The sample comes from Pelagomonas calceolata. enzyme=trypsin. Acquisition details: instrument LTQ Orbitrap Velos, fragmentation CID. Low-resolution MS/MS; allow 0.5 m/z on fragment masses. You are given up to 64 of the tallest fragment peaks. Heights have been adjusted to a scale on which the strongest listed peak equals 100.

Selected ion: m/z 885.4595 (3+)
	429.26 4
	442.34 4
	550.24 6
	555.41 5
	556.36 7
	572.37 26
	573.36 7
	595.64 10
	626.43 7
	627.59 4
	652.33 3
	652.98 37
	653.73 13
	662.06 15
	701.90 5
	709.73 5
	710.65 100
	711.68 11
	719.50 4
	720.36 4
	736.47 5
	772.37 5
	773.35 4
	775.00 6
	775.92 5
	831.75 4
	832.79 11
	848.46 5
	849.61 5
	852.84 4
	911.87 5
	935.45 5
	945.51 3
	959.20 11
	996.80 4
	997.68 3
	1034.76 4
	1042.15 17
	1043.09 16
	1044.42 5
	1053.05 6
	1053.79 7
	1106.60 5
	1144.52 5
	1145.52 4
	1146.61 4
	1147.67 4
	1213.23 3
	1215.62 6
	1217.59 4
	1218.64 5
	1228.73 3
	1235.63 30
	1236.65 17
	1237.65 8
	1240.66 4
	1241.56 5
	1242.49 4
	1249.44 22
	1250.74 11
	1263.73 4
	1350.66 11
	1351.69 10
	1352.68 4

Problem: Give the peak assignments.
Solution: [(550.24, "y4+"), (1106.60, "y9+"), (1235.63, "y10+ +E"), (1350.66, "y11+ +D"), (1042.15, "y15++"), (572.37, "b4+"), (719.50, "b5+ +F"), (595.64, "b7++ +LK(tmt)"), (652.98, "b8++ +D"), (710.65, "b9++ +D"), (775.00, "b10++ +E"), (945.51, "b13++ +NIN"), (1053.05, "b15++ +SQ"), (1240.66, "b18++ +PFM"), (1217.59, "y10-H2O+"), (1218.64, "y10-NH3+"), (429.26, "a3+"), (573.36, "b4+ M+1"), (1236.65, "y10+ M+1"), (1351.69, "y11+ M+1")]

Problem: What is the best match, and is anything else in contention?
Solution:
* (tmt)-GGLDFLK(tmt)DDENINSQPFMR, 0.99

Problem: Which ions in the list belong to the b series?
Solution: b4, b5, b7, b8, b9, b10, b13, b15 and b18.